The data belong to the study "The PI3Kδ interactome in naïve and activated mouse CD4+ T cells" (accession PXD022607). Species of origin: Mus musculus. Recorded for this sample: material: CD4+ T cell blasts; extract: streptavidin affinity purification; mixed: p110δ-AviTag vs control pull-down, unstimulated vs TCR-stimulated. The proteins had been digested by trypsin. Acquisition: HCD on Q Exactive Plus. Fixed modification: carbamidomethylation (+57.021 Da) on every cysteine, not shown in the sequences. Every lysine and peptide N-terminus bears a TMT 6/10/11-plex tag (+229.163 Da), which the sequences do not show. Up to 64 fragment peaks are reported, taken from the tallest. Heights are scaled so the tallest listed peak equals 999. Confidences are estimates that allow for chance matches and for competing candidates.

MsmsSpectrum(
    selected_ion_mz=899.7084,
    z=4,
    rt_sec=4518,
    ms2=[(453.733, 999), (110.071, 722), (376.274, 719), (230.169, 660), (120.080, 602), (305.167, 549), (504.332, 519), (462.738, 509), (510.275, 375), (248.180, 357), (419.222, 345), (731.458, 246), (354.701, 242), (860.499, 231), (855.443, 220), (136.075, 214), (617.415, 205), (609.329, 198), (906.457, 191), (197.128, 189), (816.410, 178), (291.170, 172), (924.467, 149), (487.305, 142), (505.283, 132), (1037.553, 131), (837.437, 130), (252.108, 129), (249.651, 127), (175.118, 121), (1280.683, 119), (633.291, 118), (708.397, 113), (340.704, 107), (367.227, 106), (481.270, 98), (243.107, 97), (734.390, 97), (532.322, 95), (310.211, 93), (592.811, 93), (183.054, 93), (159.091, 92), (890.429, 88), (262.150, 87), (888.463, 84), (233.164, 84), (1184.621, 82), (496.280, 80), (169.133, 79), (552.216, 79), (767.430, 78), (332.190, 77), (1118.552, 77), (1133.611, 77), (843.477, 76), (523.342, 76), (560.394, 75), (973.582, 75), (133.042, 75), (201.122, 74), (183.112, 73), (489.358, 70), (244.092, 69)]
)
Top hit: HNQVESIFLSAIDM(+15.99)YGHQFCIENLQK (prob. 99%)
Chemical formula: C154[13C]8H249N39[15N]2O47S2 | Calculated mass: 3594.8005 Da | Mass error: +1.1 ppm | Share of listed intensity explained: 73% | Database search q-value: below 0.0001 | Source protein: Acetyl-CoA carboxylase 1 (Acaca, Q5SWU9) | Taxon: Mus musculus | Measured neutral mass: 3594.804 Da
Ions assigned: 376.27 -> y1 | 504.33 -> y2 | 617.42 -> y3 | 731.46 -> y4 | 860.50 -> y5 | 973.58 -> y6 | 1133.61 -> y7 | 1280.68 -> y8 | 367.23 -> b1 | 481.27 -> b2 | 609.33 -> b3 | 305.17 -> b3++ | 708.40 -> b4 | 354.70 -> b4++ | 837.44 -> b5 | 419.22 -> b5++ | 924.47 -> b6 | 462.74 -> b6++ | 1037.55 -> b7 | 1184.62 -> b8 | 592.81 -> b8++ | 487.31 -> y2-NH3 | 843.48 -> y5-NH3 | 906.46 -> b6-H2O | 453.73 -> b6-H2O++ | 510.28 -> b7-H2O++ | 183.11 -> SI-H2O internal | 201.12 -> SI internal | 243.11 -> NQ internal | 244.09 -> EN internal | 110.07 -> imm(H) | 120.08 -> imm(F) | 133.04 -> imm(C(cam)) | 136.08 -> imm(Y) | 230.17 -> intact tag